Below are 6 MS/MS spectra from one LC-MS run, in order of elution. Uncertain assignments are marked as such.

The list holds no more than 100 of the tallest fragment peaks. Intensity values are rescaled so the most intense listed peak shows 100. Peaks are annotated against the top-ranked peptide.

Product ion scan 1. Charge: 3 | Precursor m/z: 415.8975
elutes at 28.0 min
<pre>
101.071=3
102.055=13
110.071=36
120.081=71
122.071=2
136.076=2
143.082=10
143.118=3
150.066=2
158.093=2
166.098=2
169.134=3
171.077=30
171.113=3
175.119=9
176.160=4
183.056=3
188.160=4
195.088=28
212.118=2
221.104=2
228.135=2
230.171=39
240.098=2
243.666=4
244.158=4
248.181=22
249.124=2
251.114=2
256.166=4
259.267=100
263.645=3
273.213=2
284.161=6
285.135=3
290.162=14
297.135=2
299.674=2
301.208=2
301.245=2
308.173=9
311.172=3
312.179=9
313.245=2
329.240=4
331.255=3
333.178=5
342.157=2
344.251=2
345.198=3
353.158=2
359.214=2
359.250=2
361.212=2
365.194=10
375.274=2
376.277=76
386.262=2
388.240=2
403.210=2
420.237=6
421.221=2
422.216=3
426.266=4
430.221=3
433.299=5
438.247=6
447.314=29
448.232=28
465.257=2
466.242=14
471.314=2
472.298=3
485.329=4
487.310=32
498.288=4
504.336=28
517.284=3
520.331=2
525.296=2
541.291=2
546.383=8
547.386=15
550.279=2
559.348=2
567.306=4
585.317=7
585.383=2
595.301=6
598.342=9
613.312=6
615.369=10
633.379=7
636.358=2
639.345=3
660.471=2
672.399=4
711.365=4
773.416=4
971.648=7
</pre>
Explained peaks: 376.277 -> y1, 504.336 -> y2, 633.379 -> y3, 195.088 -> b2, 308.173 -> b3, 365.194 -> b4, 466.242 -> b5, 613.312 -> b6, 359.250 -> y1-NH3, 487.310 -> y2-NH3, 244.158 -> y2-NH3²⁺, 615.369 -> y3-H2O, 290.162 -> b3-H2O, 448.232 -> b5-H2O, 595.301 -> b6-H2O, 438.247 -> a5, 585.317 -> a6, 143.118 -> GL-CO internal, 171.113 -> GL internal, 228.135 -> GLG internal, 249.124 -> TF internal, 101.071 -> immonium Q, 102.055 -> immonium E, 110.071 -> immonium H, 120.081 -> immonium F, 230.171 -> cleaved tag
Candidate sequences:
#1 HGLGTFEQK(tmt) (near certain, 99%)
Matched intensity: 52% | Bond coverage: 7 of 8 | Protein's organism: Bacillus subtilis

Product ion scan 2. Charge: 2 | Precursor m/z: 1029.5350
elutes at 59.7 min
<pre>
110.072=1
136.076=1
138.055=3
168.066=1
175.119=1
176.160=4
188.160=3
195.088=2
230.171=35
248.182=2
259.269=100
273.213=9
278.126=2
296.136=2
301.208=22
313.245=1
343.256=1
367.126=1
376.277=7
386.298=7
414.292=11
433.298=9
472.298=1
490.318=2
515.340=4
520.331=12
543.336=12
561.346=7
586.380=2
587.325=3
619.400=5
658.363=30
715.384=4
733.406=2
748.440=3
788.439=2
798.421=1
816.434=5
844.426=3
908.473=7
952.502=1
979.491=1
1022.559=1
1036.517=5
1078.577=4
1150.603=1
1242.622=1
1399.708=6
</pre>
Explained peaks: 376.277 -> y1, 433.298 -> y2, 520.331 -> y3, 619.400 -> y4, 748.440 -> y5, 908.473 -> y6, 1078.577 -> y8, 1399.708 -> y11, 301.208 -> b1, 414.292 -> b2, 543.336 -> b3, 658.363 -> b4, 715.384 -> b5, 816.434 -> b6, 979.491 -> b7, 1036.517 -> b8, 798.421 -> b6-H2O, 273.213 -> a1, 386.298 -> a2, 515.340 -> a3, 788.439 -> a6, 136.076 -> immonium Y, 230.171 -> cleaved tag
Candidate sequences:
#1 (tmt)-AIEN(deam)GTYGIC(cam)EVSGK(tmt) as its M+1 isotope (very likely, 90%)
Matched intensity: 57% | Bond coverage: 14 of 14 | Protein's organism: Bacillus subtilis

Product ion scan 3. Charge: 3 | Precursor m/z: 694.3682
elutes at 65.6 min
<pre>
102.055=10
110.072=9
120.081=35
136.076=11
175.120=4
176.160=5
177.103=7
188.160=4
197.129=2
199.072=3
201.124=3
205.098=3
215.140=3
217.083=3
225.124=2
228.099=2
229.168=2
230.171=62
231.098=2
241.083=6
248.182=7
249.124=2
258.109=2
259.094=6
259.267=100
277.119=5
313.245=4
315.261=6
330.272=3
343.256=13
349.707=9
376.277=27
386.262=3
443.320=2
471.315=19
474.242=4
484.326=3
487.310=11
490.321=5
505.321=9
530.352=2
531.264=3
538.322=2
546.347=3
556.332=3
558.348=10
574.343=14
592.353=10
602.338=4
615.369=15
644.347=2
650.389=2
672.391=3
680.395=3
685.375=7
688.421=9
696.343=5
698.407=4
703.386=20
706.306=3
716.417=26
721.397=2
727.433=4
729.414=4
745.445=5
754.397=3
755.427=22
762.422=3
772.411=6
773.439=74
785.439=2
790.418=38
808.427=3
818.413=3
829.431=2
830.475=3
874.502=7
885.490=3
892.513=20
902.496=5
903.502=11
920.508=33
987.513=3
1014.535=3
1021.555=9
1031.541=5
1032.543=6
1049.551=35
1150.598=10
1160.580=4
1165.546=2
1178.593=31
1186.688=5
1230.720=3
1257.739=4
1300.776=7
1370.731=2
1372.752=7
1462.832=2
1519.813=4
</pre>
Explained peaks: -
Candidate sequences: no reliable match

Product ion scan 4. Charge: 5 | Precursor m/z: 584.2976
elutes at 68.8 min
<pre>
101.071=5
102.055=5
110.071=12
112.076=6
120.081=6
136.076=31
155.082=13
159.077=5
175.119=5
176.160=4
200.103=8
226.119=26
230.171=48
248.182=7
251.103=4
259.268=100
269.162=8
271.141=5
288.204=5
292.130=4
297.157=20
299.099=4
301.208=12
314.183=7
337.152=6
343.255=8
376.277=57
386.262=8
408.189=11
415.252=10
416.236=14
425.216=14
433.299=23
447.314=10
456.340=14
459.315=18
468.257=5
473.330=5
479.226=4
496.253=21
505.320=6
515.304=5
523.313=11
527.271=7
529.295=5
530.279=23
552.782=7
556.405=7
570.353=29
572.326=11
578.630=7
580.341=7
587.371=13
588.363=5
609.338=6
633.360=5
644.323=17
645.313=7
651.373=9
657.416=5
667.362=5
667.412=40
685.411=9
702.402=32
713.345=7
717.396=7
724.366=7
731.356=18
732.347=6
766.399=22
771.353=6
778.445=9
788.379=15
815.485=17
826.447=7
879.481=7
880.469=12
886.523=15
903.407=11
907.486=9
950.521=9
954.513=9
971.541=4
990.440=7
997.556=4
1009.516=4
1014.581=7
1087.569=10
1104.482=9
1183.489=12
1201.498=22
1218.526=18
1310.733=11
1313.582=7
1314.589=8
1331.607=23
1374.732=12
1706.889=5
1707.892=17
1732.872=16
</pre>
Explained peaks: 376.277 -> y1, 523.313 -> y2, 651.373 -> y3, 766.399 -> y4, 879.481 -> y5, 950.521 -> y6, 1374.732 -> y11, 301.208 -> b1, 416.236 -> b2, 530.279 -> b3, 644.323 -> b4, 731.356 -> b5, 788.379 -> b6, 903.407 -> b7, 990.440 -> b8, 1104.482 -> b9, 1218.526 -> b10, 1331.607 -> b11, 459.315 -> y2-CH4SO, 587.371 -> y3-CH4SO, 633.360 -> y3-H2O, 702.402 -> y4-CH4SO, 815.485 -> y5-CH4SO, 886.523 -> y6-CH4SO, 1014.581 -> y7-CH4SO, 1310.733 -> y11-CH4SO, 713.345 -> b5-H2O, 771.353 -> b6-NH3, 1201.498 -> b10-NH3, 1314.589 -> b11-NH3, 200.103 -> GAA internal, 226.119 -> PGA internal, 271.141 -> AAQ internal, 297.157 -> PGAA internal, 425.216 -> PGAAQ internal, 496.253 -> PGAAQA internal, 101.071 -> immonium Q, 230.171 -> cleaved tag
Candidate sequences:
#1 (tmt)-AN(deam)NNSGN(deam)SNNLLVPGAAQAIDQM(ox)K(tmt) (toss-up, 55%)
#2 (tmt)-ANN(deam)NSGN(deam)SNNLLVPGAAQAIDQM(ox)K(tmt) (long shot, 30%)
#3 (tmt)-ANNN(deam)SGN(deam)SNNLLVPGAAQAIDQM(ox)K(tmt) (long shot, 15%)
The fragments leave the site open.
Protein's organism: Bacillus subtilis

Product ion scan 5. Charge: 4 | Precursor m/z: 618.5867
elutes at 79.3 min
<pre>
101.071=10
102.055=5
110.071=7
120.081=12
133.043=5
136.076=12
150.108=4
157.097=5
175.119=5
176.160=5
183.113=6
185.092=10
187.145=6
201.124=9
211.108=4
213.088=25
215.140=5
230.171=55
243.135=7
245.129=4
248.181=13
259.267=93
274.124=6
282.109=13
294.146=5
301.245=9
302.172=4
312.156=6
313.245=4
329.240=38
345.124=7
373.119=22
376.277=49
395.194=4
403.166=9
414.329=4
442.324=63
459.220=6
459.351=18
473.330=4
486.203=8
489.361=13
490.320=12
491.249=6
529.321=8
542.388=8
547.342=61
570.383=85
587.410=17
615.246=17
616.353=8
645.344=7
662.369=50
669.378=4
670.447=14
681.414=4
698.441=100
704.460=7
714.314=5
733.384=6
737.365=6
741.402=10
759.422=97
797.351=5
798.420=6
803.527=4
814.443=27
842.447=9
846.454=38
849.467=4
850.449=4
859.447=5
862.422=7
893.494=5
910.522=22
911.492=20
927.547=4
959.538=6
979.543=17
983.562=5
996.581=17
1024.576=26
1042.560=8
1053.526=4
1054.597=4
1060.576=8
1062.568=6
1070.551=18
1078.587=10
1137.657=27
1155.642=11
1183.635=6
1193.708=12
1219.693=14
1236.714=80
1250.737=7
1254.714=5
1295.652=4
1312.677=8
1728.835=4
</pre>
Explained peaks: 376.277 -> y1, 490.320 -> y2, 547.342 -> y3, 662.369 -> y4, 759.422 -> y5, 846.454 -> y6, 959.538 -> y7, 329.240 -> b1, 442.324 -> b2, 570.383 -> b3, 698.441 -> b4, 910.522 -> b6, 1070.551 -> b7, 1183.635 -> b8, 1312.677 -> b9, 645.344 -> y4-NH3, 681.414 -> b4-NH3, 893.494 -> b6-NH3, 1053.526 -> b7-NH3, 1295.652 -> b9-NH3, 301.245 -> a1, 414.329 -> a2, 542.388 -> a3, 670.447 -> a4, 1042.560 -> a7, 1155.642 -> a8, 157.097 -> SP-CO internal, 183.113 -> VT-H2O internal, 185.092 -> SP internal, 187.145 -> TI-CO internal, 201.124 -> VT internal, 213.088 -> PN(deam) internal, 215.140 -> TI internal, 243.135 -> LE internal, 274.124 -> C(cam)L internal, 302.172 -> TIS internal, 373.119 -> PN(deam)C(cam) internal, 403.166 -> C(cam)LE internal, 486.203 -> PN(deam)C(cam)L internal, 615.246 -> PN(deam)C(cam)LE internal, 714.314 -> PN(deam)C(cam)LEV internal, 101.071 -> immonium Q, 102.055 -> immonium E, 133.043 -> immonium C(cam), 230.171 -> cleaved tag
Candidate sequences:
#1 (tmt)-VLQQPN(deam)C(cam)LEVTISPN(deam)GNK(tmt) (very likely, 95%)
Matched intensity: 60% | Bond coverage: 15 of 17 | Protein's organism: Bacillus subtilis

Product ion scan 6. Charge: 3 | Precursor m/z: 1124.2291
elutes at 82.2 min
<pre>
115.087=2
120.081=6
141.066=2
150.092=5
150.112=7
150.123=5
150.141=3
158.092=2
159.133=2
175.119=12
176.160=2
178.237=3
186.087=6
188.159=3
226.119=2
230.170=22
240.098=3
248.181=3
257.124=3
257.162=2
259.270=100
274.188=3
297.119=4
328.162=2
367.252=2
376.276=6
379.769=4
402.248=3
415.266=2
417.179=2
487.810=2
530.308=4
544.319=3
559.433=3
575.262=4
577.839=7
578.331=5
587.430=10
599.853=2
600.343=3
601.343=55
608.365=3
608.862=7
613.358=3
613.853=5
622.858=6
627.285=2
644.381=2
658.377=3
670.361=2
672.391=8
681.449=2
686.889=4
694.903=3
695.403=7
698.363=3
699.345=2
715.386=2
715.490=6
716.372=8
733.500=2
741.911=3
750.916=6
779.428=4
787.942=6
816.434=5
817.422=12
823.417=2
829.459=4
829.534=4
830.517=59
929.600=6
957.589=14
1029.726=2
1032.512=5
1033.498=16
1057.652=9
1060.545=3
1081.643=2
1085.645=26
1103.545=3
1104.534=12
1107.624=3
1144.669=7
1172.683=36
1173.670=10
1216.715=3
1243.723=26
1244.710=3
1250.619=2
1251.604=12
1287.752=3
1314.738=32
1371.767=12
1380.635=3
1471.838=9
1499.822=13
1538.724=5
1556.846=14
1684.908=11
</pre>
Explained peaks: 175.119 -> y1, 274.188 -> y2, 402.248 -> y3, 530.308 -> y4, 601.343 -> y5, 716.372 -> y6, 817.422 -> y7, 1033.498 -> y9, 1104.534 -> y10, 1251.604 -> y11, 1380.635 -> y12, 1538.724 -> y14, 587.430 -> b1, 715.490 -> b2, 829.534 -> b3, 415.266 -> b3²⁺, 957.589 -> b4, 1173.670 -> b6, 1244.710 -> b7, 622.858 -> b7²⁺, 658.377 -> b8²⁺, 686.889 -> b9²⁺, 750.916 -> b10²⁺, 779.428 -> b11²⁺, 1060.545 -> b16²⁺, 158.092 -> y1-NH3, 257.162 -> y2-NH3, 699.345 -> y6-NH3, 578.331 -> b6-H2O²⁺, 613.853 -> b7-H2O²⁺, 741.911 -> b10-H2O²⁺, 559.433 -> a1, 929.600 -> a4, 1216.715 -> a7, 257.124 -> AGQ internal, 328.162 -> AQQ internal, 120.081 -> immonium F, 230.170 -> cleaved tag
Candidate sequences:
#1 (tmt)-K(tmt)QNQQ(deam)SAAGQGQFGTEFASETN(deam)AQQVR (toss-up, 60%)
#2 (tmt)-K(tmt)QN(deam)QQSAAGQGQFGTEFASETN(deam)AQQVR (long shot, 10%)
#3 (tmt)-K(tmt)QNQQSAAGQ(deam)GQFGTEFASETN(deam)AQQVR (long shot, 5%)
The fragments leave the site open.

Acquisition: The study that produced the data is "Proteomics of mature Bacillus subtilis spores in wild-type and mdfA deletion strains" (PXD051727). Sample origin: Bacillus subtilis PY79. The sample: strain: PY79; material: mature spores; extract: high pH reversed-phase peptide fraction; fraction: 3. The peptides result from digestion with trypsin. Instrument = Orbitrap Fusion.